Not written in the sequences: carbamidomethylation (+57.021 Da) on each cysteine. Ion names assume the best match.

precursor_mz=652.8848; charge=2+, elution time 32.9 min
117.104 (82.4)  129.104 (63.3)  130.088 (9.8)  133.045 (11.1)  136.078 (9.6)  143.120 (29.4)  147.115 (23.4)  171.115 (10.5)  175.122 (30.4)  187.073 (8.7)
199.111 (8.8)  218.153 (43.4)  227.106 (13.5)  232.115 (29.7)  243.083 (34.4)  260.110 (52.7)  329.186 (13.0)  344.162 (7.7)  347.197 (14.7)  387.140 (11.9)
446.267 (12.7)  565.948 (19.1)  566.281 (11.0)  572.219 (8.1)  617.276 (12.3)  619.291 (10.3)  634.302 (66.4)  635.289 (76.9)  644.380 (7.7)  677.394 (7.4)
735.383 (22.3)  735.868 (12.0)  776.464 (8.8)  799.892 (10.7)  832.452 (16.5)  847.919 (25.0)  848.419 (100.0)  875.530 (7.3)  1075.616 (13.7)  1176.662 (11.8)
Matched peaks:
- 147.115: y1
- 218.153: y2
- 677.394: y7
- 776.464: y8
- 875.530: y9
- 1075.616: y11
- 1176.662: y12
- 129.104: y1-H2O
- 130.088: y1-NH3
Match: KTAEVVTIASSAK (very likely)
Modified residues: none | Chemical formula: C56H101N15O20 | Theoretical neutral mass: 1303.7347 Da | Precursor error: +15.6 ppm | Share of listed intensity explained: 20% | Backbone bonds with an ion: 7 of 12 | From protein: Phosphoserine aminotransferase (serC, A0A2X0QJG9) | Residues: 112-124 | Measured neutral mass: 1303.755 Da | Residues the ladder does not order: A3-E4, T7-S11

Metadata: Sample conditions: material: bacterial cells; medium: meat simulation medium; time: exponential growth phase. Enzymatic digestion was performed using trypsin. Fragmentation: HCD; instrument: Q Exactive HF-X.